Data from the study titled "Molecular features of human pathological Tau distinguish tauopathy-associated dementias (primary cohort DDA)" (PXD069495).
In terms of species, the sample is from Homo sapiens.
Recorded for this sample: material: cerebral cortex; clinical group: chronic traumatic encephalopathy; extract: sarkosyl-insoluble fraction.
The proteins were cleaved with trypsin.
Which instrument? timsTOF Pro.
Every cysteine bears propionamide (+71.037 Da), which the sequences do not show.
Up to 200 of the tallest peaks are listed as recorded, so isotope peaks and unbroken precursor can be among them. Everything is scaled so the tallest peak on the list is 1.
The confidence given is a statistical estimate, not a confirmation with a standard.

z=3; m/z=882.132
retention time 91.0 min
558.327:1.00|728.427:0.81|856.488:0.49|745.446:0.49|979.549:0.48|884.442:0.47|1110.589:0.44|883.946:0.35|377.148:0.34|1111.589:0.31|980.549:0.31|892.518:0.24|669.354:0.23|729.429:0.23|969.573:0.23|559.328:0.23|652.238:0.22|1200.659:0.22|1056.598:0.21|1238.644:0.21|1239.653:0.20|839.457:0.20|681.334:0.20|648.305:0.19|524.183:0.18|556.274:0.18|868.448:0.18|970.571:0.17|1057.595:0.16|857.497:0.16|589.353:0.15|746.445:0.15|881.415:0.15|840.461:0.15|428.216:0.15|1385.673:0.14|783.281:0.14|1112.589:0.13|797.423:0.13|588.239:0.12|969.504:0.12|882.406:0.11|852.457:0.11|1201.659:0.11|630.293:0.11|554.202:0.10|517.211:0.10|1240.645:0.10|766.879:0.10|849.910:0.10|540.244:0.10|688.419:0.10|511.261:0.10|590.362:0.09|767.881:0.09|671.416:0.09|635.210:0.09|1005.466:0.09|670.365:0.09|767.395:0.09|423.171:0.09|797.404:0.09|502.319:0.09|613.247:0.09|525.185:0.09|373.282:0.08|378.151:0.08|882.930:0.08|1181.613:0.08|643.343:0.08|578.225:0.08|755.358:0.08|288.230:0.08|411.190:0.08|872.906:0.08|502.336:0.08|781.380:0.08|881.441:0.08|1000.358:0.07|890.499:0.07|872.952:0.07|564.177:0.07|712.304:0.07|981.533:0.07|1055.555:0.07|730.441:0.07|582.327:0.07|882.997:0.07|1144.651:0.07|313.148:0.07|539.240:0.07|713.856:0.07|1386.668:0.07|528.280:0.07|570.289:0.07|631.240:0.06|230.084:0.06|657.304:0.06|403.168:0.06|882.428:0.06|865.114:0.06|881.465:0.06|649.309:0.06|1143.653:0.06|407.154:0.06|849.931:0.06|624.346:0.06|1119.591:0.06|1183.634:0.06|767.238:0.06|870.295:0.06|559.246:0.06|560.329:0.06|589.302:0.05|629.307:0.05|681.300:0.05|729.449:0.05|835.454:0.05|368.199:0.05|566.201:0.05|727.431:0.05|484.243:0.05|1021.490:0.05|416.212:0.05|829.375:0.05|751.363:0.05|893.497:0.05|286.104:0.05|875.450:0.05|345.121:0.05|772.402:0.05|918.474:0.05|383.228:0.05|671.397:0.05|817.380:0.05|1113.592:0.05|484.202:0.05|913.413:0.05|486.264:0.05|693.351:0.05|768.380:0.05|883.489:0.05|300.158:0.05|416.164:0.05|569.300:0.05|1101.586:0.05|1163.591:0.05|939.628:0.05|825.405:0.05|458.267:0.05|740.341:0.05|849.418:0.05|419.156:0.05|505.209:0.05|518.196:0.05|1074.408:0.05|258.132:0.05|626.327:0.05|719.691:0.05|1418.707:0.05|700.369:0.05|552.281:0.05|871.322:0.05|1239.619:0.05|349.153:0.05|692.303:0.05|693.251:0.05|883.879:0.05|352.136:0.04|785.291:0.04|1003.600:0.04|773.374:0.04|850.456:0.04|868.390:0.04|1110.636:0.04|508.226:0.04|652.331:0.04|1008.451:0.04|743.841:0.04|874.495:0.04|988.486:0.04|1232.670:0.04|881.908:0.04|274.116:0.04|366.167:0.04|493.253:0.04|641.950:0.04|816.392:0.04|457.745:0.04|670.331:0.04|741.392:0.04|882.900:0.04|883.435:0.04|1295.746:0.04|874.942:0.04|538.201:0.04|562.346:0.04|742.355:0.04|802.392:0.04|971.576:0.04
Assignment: DIAQQLQATCTSLGSSIQGLPTNVK
Assignment confidence: 99%
Formula: C111H190N32O40S; Share of listed intensity explained: 30%; Bond coverage: 15 of 24; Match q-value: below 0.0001; From protein: Perilipin-3 (PLIN3, O60664); Protein's organism: Homo sapiens; Observed mass: 2643.374 Da; Stretches of unproven order: D1-A3, C10-L13, P21-K25
Fragment ions:
300.16  b3
411.19  b4-NH3
416.21  int. SSIQ
428.22  b4
528.28  a5
539.24  b5-NH3
556.27  b5
558.33  y5
559.33  y5 iso1
560.33  y5 iso2
652.33  b6-NH3
669.35  b6
671.42  y6
728.43  y7
729.43  y7 iso1
797.42  b7
839.46  y8-NH3
840.46  a8
850.46  b8-H2O
856.49  y8
857.50  y8 iso1
868.45  b8
969.50  b9
969.57  y9
970.57  y9 iso1
971.58  y9 iso2
1056.60  y10
1057.60  y10 iso1
1143.65  y11
1144.65  y11 iso1
1183.63  y12-NH3
1200.66  y12
1201.66  y12 iso1
1295.75  y13-H2O
Further peaks fit a co-eluting peptide: NDFM(+15.99)GAMSFGVSELLK (2+), giving y3 373.28, b3 377.15, b4 524.18, y5 589.35, b6 652.24, y7 745.45, b7 783.28, y8 892.52, y9 979.55, b10 1074.41, y10 1110.59, y12 1238.64